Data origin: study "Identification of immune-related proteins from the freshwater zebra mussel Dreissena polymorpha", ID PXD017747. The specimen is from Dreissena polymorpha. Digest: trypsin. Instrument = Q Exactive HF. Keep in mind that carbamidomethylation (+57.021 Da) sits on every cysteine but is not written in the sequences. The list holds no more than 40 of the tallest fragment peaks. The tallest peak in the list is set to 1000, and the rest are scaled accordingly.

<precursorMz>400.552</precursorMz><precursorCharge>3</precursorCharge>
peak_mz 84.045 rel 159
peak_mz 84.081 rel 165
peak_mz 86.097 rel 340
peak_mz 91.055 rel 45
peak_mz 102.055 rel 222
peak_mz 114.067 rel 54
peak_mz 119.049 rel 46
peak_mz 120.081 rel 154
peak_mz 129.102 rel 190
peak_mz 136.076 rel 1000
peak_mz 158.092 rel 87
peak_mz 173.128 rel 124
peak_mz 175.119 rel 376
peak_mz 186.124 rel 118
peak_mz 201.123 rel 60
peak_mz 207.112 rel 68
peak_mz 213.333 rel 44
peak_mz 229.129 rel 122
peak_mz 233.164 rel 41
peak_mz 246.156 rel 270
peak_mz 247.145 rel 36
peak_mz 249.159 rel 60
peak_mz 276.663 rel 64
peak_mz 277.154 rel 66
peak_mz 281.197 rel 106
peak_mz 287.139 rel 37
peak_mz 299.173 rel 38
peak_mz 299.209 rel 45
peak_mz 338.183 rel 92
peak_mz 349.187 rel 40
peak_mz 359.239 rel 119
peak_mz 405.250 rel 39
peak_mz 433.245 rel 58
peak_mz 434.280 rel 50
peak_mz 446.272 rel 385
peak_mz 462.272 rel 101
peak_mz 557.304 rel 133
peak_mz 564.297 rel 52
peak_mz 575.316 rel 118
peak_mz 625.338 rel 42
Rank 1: GKLYYESLAR - confident
Modified residues: none
Formula: C55H86N14O16
Calculated monoisotopic mass: 1198.6346 Da
Bonds covered: 8 of 9
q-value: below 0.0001
Stretches of unproven order: G1-K2
Matched peaks: 84.045 = E-H2O immonium, 84.081 = K-NH3 immonium, 86.097 = L/I immonium, 102.055 = E immonium, 136.076 = Y immonium, 158.092 = y1-NH3, 173.128 = int SL-CO, 175.119 = y1, 186.124 = b2, 201.123 = int SL, 229.129 = y2-NH3, 246.156 = y2, 249.159 = int LY-CO, 277.154 = int LY, 281.197 = b3-H2O, 299.209 = b3, 359.239 = y3, 405.250 = int KLY, 446.272 = y4, 462.272 = b4, 557.304 = y5-H2O, 575.316 = y5, 625.338 = b5